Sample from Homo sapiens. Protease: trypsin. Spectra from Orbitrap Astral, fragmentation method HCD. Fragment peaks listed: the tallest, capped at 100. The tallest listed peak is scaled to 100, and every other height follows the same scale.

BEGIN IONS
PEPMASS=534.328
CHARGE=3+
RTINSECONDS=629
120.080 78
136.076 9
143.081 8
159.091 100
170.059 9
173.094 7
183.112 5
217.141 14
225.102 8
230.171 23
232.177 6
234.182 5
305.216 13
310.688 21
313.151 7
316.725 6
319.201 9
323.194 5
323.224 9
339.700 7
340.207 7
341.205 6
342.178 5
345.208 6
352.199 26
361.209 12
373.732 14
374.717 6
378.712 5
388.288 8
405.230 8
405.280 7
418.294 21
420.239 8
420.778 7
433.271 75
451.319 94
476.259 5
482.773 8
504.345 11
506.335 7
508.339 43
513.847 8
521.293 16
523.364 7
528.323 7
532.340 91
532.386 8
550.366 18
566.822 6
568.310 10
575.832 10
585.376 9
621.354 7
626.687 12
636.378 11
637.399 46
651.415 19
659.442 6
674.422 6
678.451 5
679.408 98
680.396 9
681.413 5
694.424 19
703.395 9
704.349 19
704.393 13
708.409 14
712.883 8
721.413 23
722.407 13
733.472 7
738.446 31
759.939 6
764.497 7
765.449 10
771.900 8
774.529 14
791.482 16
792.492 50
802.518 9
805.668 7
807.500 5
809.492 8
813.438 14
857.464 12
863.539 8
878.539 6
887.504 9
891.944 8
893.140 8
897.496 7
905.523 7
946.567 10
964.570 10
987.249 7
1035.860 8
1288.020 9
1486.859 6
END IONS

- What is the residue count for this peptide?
  8 residues in total.

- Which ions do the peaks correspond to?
  immonium W = 159.091; b3 = 679.408; y1 = 451.319; b2 = 532.340; immonium F = 120.080; b1 = 433.271; b4 = 792.492; y2 = 637.399; y3 = 738.446; y3-NH3 = 721.413; y2-NH3 2+ = 310.688; a3 = 651.415; tag ion = 305.216; y3-NH3 2+ = 361.209; a2 = 504.345; b6-H2O = 946.567; b6 = 964.570; y2 2+ = 319.201; a4 = 764.497; parent-H2O 3+ = 528.323; a1 = 405.280

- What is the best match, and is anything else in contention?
  1. [TMTpro]-QVFLATWK[TMTpro] - 0.99

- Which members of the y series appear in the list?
  y1, y2 and y3.